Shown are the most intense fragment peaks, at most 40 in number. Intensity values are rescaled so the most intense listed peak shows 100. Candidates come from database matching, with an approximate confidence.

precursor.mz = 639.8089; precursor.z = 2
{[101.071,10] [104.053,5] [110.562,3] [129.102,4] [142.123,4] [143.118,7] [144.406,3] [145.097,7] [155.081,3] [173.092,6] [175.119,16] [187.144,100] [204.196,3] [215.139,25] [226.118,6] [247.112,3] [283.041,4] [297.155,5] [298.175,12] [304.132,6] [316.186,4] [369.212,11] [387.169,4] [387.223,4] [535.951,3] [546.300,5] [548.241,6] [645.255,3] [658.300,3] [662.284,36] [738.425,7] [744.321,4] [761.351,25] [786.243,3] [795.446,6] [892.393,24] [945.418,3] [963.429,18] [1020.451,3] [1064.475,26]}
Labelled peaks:
* 104.053 = immonium M
* 145.097 = TA-CO internal
* 155.081 = TA-H2O internal
* 173.092 = TA internal
* 175.119 = y1
* 187.144 = a2
* 215.139 = b2
* 298.175 = b3-H2O
* 304.132 = TAM internal
* 316.186 = b3
* 369.212 = b4-H2O
* 387.223 = b4
* 548.241 = y5
* 645.255 = y6-NH3
* 662.284 = y6
* 744.321 = y7-NH3
* 761.351 = y7
* 892.393 = y8
* 945.418 = y9-H2O
* 963.429 = y9
* 1064.475 = y10
First choice: TITAMVNSNGDR
Reliability: secure
Modifications: none
Formula: C50H87N17O20S
Calculated mass: 1277.6034 Da
Mass error: -0.1 ppm
Explained intensity: 80%
Bonds covered: 7 of 11
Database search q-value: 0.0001
Protein match: protein-glutamine gamma-glutamyltransferase (tgm2l, A0A671VEC6)
Residues: 284-295
Protein's organism: Sparus aurata
Neutral mass: 1277.603 Da
Stretches of unproven order: T1-I2, S8-D11

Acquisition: Organism of origin: Sparus aurata. Conditions of this sample: material: liver; trial: overcrowding; time: 54 days. Protein cleavage by trypsin. The instrument in this experiment was Q Exactive.